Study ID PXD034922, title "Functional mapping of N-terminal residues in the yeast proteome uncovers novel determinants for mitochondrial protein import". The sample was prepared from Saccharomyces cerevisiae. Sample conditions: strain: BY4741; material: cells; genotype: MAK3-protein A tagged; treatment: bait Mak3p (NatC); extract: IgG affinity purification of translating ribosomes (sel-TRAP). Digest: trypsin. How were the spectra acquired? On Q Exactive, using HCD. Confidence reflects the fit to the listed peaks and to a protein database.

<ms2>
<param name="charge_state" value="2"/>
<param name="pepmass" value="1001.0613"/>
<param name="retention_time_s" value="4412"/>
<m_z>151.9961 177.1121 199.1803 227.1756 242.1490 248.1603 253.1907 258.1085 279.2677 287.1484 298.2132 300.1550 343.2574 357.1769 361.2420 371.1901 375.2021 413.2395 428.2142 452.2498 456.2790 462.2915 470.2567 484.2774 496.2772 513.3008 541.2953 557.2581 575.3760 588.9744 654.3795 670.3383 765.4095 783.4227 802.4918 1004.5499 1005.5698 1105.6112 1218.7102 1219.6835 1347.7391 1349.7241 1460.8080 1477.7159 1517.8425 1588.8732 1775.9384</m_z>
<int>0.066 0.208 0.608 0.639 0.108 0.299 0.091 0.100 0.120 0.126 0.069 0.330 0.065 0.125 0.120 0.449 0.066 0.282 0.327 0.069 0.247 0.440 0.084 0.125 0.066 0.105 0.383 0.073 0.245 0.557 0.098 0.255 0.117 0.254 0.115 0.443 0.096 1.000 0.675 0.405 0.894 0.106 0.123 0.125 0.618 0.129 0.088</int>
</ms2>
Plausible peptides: {"GIEQLESAIEKITEVITK": 0.90}
Molecular formula: C88H153N21O31; Precursor error: +2.0 ppm; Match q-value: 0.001; Protein's organism: Saccharomyces cerevisiae; Observed mass: 2000.108 Da
Peak labels:
ion	m/z
b5	541.30
b3	300.16
b4	428.21
y2	248.16
b6	670.34
y13	1460.81
y3	361.24
a5	513.30